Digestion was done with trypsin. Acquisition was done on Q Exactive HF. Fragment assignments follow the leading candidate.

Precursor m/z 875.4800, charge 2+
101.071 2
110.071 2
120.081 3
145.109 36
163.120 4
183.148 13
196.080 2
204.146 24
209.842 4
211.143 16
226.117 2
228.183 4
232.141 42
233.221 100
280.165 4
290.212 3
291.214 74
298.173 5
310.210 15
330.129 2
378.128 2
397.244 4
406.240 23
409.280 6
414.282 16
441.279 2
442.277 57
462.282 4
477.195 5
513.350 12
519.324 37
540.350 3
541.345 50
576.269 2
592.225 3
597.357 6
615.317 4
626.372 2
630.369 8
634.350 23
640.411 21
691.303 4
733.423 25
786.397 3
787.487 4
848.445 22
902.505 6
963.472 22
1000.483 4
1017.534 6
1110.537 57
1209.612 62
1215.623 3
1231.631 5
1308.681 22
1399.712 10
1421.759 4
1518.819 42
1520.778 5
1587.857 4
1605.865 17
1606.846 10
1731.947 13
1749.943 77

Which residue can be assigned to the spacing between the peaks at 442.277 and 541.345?
The peaks are 99.068 apart, matching valine (V) with residue mass 99.068.

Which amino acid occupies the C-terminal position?
K, that is, lysine.

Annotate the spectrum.
y1 +K(+144.10) (291.214), y2 +D (406.240), y3 +I (519.324), y4 +D (634.350), y5 +V (733.423), y6 +D (848.445), y7 +D (963.472), y8 +F (1110.537), y9 +V (1209.612), y10 +V (1308.681), y11 +I (1421.759), y12 +P (1518.819), b1 +(+144.10)-S (232.141), b3 +PI (442.277), b4 +V (541.345), b5 +V (640.411), b6 +F (787.487), b7 +D (902.505), b8 +D (1017.534), b10 +VD (1231.631), a1 (204.146), a3 (414.282), a4 (513.350), prec (1749.943), internal-PI-CO (183.148), internal-PI (211.143), internal-PIV (310.210), internal-DDV (330.129), internal-FDD (378.128), internal-PIVV (409.280), internal-VFDD (477.195), immonium F (120.081), intact tag (145.109)

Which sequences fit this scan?
(+144.10)-SPIVVFDDVDIDK(+144.10) (0.99)

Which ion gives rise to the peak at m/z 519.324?
Identity of m/z 519.324: y3 - the last 3 residues (IDK), charge 1+.

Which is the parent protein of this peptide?
betaine-aldehyde dehydrogenase (TRITD_6Bv1G212670, A0A9R0YVH2, Triticum turgidum), residues 266 to 278 (not unique: other genes encoding it, 5).

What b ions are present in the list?
b1, b3, b4, b5, b6, b7, b8 and b10.